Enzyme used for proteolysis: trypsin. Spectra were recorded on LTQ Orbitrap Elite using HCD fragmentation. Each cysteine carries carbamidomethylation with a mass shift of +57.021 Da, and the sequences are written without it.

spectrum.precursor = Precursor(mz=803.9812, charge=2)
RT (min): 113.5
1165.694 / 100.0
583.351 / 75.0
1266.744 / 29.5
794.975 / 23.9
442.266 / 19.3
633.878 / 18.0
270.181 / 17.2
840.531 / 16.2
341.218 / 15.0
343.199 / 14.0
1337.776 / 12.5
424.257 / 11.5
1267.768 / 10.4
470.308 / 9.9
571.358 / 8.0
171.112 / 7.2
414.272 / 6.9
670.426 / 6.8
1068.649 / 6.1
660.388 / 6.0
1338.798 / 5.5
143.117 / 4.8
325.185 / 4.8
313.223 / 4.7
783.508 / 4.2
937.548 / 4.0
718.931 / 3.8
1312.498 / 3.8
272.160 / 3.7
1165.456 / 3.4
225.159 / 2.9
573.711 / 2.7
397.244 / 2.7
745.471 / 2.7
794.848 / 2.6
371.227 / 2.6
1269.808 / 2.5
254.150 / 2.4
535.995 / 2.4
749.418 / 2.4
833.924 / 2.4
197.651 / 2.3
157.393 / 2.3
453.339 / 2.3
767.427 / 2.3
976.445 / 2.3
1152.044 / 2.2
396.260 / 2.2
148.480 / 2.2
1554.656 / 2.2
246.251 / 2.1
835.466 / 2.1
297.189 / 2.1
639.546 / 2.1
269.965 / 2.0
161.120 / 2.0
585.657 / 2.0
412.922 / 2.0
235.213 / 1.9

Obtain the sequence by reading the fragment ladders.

Charge 2+ and m/z 803.9812 put the neutral mass of the precursor at 1605.948 Da.

The y series goes from the C-terminus, and its starting value is water plus a proton (19.018):
y ion 470.308: +451.290 = a stretch that the mass alone does not identify
y ion 571.358: +101.050 = T
y ion 670.426: +99.068 = V
y ion 783.508: +113.082 = L/I
y ion 840.531: +57.023 = G
y ion 1068.649: +228.118 = a gap consistent with D + L/I, or E + V
y ion 1165.694: +97.045 = P
y ion 1266.744: +101.050 = T
y ion 1337.776: +71.032 = A
Last y ion to whole peptide (MH+): 269.18 = a gap consistent with L/I + R

Beginning at a proton (1.007), read the b ions from the N-terminus:
b2 171.112: +170.105 = a gap consistent with A + V, or G + L/I
b3 270.181: +99.069 = V
b4 341.218: +71.037 = A
b5 442.266: +101.048 = T
b ion 767.427: +325.161 = a stretch that the mass alone does not identify
b ion 937.548: +170.121 = a gap consistent with A + V, or G + L/I

These steps get as far as <170.105>VATP<228.118>GLVT<451.290>, leaving the gaps open. Leu and Ile weigh the same, so both are written L.

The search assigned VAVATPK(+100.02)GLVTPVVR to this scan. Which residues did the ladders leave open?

170.105 Da is VA, whose residues add up to 170.106.
228.118 Da is K(+100.02), whose residues add up to 228.111.
451.290 Da is PVVR, whose residues add up to 451.291.
Whole peptide: calculated 1605.945 Da, measured 1605.948.

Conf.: 90%
Peak identities: a2 at 143.12; b2 at 171.11; VAT-H2O internal at 254.15; b3 at 270.18; VAT internal at 272.16; a4 at 313.22; b4 at 341.22; AVAT internal at 343.20; GLVT internal at 371.23; VTPV internal at 397.24; a5 at 414.27; b5-H2O at 424.26; b5 at 442.27; y4 at 470.31; y5 at 571.36; y10 2+ at 583.35; y11 2+ at 633.88; y12-H2O 2+ at 660.39; y6 at 670.43; y13 2+ at 718.93; b7-H2O at 749.42; b7 at 767.43; y7 at 783.51; prec-H2O 2+ at 794.98; y8 at 840.53; b9 at 937.55; y9 at 1068.65; y10 at 1165.69; y11 at 1266.74; y12 at 1337.78